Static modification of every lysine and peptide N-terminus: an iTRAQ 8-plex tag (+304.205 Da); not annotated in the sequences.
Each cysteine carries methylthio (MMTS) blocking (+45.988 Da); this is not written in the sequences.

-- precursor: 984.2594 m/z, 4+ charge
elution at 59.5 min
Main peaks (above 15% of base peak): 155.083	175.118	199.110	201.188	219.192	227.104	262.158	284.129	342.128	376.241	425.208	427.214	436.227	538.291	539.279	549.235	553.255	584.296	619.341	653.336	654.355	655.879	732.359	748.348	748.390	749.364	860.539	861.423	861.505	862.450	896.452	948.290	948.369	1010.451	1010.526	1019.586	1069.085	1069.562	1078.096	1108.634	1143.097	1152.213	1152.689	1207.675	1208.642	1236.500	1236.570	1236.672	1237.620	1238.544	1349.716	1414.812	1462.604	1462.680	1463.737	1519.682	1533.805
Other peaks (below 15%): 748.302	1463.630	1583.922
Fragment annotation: 175.118 -> y1 | 342.128 -> internal-PED | 425.208 -> y3 | 538.291 -> y4 | 619.341 -> b3 | 653.336 -> y5 | 748.390 -> b4 | 1069.085 -> b18-18(2+) | 1069.562 -> b18-17(2+) | 1078.096 -> b18(2+) | 1143.097 -> b19-17(2+) | 1236.570 -> y10 | 1236.672 -> b21(2+) | 1349.716 -> b23(2+) | 1462.680 -> y12 | 1519.682 -> y13
ID: AQDEIPALSVSRPQTGLSFLGPEPEDLEDLYSR
Probability correct: 90%
Mods: only the fixed ones
Molecular formula: C166[13C]7H273N44[15N]O59
Calculated monoisotopic mass: 3932.9950 Da
Mass error: +3.4 ppm
Intensity explained: 36%
Bonds covered: 10 of 32

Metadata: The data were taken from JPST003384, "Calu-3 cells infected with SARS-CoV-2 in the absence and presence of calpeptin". Taxon: Homo sapiens. The sample: strain: Calu-3; material: cells. The proteins had been digested by trypsin. Instrument: TripleTOF 5600.